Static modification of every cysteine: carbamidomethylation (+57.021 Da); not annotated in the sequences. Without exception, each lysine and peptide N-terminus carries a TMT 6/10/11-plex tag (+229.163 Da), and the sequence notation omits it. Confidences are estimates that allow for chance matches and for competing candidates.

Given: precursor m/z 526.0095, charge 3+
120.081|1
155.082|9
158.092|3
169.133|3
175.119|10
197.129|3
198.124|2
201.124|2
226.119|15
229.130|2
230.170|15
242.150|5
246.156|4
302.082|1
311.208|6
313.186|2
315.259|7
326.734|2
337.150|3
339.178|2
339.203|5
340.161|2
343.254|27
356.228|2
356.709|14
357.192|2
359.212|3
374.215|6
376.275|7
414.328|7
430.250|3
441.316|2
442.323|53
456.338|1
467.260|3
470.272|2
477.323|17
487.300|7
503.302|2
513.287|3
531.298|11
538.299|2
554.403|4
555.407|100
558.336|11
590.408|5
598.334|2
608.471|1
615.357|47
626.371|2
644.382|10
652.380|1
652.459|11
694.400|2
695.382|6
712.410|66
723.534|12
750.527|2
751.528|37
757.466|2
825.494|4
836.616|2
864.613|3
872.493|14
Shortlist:
- LVLPVLPGALQAR	99%
Modified residues: only the fixed ones
Precursor error: -0.5 ppm
Intensity explained: 82%
Bond coverage: 12 of 12
Taxon: Homo sapiens
Residues the ladder does not order: none
Assigned peaks: y1 (175.12), y2 (246.16), y3 (374.22), y4 (487.30), y5 (558.34), y6 (615.36), y7 (712.41), y7²⁺ (356.71), y8 (825.49), b1 (343.25), b2 (442.32), b3 (555.41), b4 (652.46), b5 (751.53), b6 (864.61), y1-NH3 (158.09), y2-NH3 (229.13), y3-NH3 (357.19), y4-NH3 (470.27), y6-NH3 (598.33), y7-NH3 (695.38), a1 (315.26), a2 (414.33), a5 (723.53), a6 (836.62), PG internal (155.08), PV-CO internal (169.13), PV internal (197.13), PGA internal (226.12), LQ internal (242.15), ALQ internal (313.19), LPGA internal (339.20), PGALQ internal (467.26), PGALQA internal (538.30), intact tag (230.17)

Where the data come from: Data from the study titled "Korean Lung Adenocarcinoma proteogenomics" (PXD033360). In terms of species, the sample is from Homo sapiens. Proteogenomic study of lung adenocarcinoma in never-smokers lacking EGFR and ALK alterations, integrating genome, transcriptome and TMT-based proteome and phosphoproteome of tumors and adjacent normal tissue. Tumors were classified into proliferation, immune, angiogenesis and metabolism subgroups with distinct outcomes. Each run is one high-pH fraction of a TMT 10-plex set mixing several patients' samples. Sample conditions: material: lung tissue; clinical group: never-smoker lung adenocarcinoma without EGFR or ALK alteration; extract: tryptic peptides, high-pH reversed-phase fraction, global proteome; fraction: 10. Protein digestion was performed with trypsin. The measurements used Q Exactive as the mass spectrometer and HCD for fragmentation.